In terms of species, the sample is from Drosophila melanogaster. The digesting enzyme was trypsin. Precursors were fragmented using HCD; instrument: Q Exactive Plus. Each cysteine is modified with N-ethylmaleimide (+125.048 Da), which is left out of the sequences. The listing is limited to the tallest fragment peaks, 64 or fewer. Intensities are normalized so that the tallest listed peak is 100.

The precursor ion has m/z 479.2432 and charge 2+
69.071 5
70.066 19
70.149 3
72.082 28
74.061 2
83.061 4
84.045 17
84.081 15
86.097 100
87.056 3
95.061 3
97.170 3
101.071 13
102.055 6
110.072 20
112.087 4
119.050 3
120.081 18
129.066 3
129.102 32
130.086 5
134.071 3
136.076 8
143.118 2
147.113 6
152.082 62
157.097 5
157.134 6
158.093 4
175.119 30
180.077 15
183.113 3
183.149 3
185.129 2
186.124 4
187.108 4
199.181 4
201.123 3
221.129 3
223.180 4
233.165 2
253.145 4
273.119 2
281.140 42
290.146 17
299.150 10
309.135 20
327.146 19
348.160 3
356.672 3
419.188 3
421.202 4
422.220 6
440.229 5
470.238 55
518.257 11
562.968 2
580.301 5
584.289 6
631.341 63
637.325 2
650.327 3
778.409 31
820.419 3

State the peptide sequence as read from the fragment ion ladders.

The precursor m/z of 479.2432 at charge 2+ translates to a neutral mass of 956.472 Da.

y ladder, read from the C-terminal end, beginning with water plus a proton (19.018):
y1 175.119: +156.101 = R
y2 290.146: +115.027 = D
y3 419.188: +129.042 = E
y4 518.257: +99.069 = V
y5 631.341: +113.084 = L/I
y6 778.409: +147.068 = F
From the last y ion to the intact peptide (MH+): 179.07 = H with the terminal +42.01

For the b series, read from the N-terminus and start from a proton (1.007):
b1 180.077: +179.070 = H with the terminal +42.01
b2 327.146: +147.069 = F
b3 440.229: +113.083 = L/I

Peptide matched to the spectrum: [Acetyl]-HFLVEDR, computed mass 956.472 Da. These steps cannot tell L from I.

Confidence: 85%
Assigned peaks: imm(V) 72.08, imm(E-H2O) 84.05, imm(L/I) 86.10, imm(E) 102.06, imm(H) 110.07, imm(R-NH3) 112.09, imm(F) 120.08, a1 152.08, y1-NH3 158.09, y1 175.12, b1 180.08, y2-NH3 273.12, y2 290.15, a2 299.15, b2-H2O 309.14, b2 327.15, y3 419.19, b3-H2O 422.22, b3 440.23, prec-H2O²⁺ 470.24, y4 518.26, y5 631.34, b5-H2O 650.33, y6 778.41